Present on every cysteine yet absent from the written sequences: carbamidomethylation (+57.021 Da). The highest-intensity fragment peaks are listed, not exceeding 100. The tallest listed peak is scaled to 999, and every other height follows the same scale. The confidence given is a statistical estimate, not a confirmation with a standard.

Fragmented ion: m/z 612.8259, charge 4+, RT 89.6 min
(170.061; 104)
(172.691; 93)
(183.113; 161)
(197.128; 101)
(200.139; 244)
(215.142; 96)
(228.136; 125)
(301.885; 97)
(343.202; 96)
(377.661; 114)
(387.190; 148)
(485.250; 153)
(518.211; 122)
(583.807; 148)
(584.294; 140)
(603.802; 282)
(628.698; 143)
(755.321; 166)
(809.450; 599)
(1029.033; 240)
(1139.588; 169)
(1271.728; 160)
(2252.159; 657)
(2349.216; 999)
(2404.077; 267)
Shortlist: {"VPPVGIADRGELTLNKDEFSYK": "60%"}
Interpreted peaks: 197.128: b2, 2252.159: y20, 2349.216: y21

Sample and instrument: In terms of species, the sample is from Salmonella enterica subsp. enterica serovar Typhimurium str. 14028S. Experimental condition: strain: 14028s (NCTC 12023); genotype: wild type; material: whole cell lysate; treatment: growth temperature 20 °C; medium: LB medium. The proteins underwent trypsin digestion. Recorded on Q Exactive.